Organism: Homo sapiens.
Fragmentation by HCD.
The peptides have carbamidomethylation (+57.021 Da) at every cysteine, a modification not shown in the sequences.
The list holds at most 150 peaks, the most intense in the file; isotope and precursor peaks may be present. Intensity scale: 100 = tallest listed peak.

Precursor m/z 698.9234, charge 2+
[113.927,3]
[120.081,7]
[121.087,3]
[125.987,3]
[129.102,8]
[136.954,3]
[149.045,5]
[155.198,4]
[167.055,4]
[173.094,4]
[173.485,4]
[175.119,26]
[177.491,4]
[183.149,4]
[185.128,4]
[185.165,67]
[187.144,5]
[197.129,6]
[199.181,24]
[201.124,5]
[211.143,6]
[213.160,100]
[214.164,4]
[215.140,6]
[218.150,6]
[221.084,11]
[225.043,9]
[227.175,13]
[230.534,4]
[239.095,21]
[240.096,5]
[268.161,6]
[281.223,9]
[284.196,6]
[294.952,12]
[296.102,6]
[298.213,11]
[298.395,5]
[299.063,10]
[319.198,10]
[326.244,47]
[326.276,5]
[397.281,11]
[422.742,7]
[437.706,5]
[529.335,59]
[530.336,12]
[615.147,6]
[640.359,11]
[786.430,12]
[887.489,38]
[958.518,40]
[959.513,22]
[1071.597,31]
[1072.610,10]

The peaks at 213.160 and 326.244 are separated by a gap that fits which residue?
Delta = 113.084; match: leucine or isoleucine (L/I) (residue mass 113.084).

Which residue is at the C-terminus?
Lysine (K)

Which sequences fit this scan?
#1 LVILATEQPLTAK, firm

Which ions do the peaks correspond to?
y1-H2O at 129.102 | int(PL-CO) at 183.149 | int(LA) at 185.128 | a2 at 185.165 | int(LT-CO) at 187.144 | int(LT-H2O) at 197.129 | int(IL-CO) at 199.181 | y2-NH3 at 201.124 | int(PL) at 211.143 | b2 at 213.160 | b2 isotope at 214.164 | int(LT) at 215.140 | y2 at 218.150 | int(IL) at 227.175 | int(ILA) at 298.213 | y3 at 319.198 | b3 at 326.244 | int(VILA) at 397.281 | y5 at 529.335 | y5 isotope at 530.336 | y6-NH3 at 640.359 | y7 at 786.430 | y8 at 887.489 | y9 at 958.518 | y9 isotope at 959.513 | y10 at 1071.597

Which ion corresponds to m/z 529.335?
You are looking at y5 at m/z 529.335, which corresponds to the last 5 residues (PLTAK), charge 1+.

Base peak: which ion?
m/z 213.160: b2, the first 2 residues (LV), charge 1+.

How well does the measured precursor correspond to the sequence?
Calc. m/z 698.9241, error -1.1 ppm.

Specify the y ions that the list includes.
y2, y3, y5, y7, y8, y9 and y10.